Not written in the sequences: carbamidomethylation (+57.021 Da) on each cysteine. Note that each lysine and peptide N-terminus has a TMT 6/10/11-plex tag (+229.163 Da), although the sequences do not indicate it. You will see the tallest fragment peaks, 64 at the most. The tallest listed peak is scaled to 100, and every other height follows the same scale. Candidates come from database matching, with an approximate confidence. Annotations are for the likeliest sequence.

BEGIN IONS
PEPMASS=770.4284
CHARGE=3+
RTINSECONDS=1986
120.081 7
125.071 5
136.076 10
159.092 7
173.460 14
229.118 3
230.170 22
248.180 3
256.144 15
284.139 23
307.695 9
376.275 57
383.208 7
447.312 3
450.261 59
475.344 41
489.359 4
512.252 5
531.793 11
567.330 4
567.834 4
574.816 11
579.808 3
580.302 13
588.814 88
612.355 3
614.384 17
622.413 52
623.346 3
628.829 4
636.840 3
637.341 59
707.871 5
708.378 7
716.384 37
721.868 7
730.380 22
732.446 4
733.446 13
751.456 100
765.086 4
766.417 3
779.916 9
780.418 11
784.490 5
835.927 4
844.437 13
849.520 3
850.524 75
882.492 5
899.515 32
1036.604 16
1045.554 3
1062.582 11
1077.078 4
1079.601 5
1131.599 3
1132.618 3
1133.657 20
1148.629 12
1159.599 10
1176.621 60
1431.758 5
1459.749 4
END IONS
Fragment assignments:
376.275 → y1
475.344 → y2
622.413 → y3
751.456 → y4
850.524 → y5
1036.604 → y6
1133.657 → y7
567.330 → y7^2
614.384 → b3
307.695 → b3^2
784.490 → b5
899.515 → b6
450.261 → b6^2
1062.582 → b7
531.793 → b7^2
1176.621 → b8
588.814 → b8^2
637.341 → b9^2
1459.749 → b10
730.380 → b10^2
779.916 → b11^2
844.437 → b12^2
733.446 → y4-H2O
882.492 → b6-NH3
1045.554 → b7-NH3
1159.599 → b8-NH3
579.808 → b8-H2O^2
580.302 → b8-NH3^2
628.829 → b9-NH3^2
721.868 → b10-NH3^2
835.927 → b12-NH3^2
1148.629 → a8
1431.758 → a10
229.118 → internal LD
256.144 → internal PW-CO
284.139 → internal PW
383.208 → internal PWV
512.252 → internal PWVE
120.081 → Imm-F
136.076 → Imm-Y
159.092 → Imm-W
230.170 → whole tag
567.834 → y7^2+i
780.418 → b11^2+i
Hits: {"RLDGIDYNPWVEFVK": "99%"}
Modified residues: only the fixed ones; Formula: C103[13C]8H167N23[15N]2O28; Calculated mass: 2308.2621 Da; Mass error: +0.5 ppm; Share of listed intensity explained: 88%; Bonds covered: 11 of 14; Stretches of unproven order: R1-D3, G4-I5

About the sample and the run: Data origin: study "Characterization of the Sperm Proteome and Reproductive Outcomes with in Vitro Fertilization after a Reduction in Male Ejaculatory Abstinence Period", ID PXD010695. Source species: Homo sapiens. Conditions of this sample: material: sperm from semen; clinical group: normal. The sample was digested using trypsin. The measurements used Orbitrap Fusion as the mass spectrometer and HCD for fragmentation.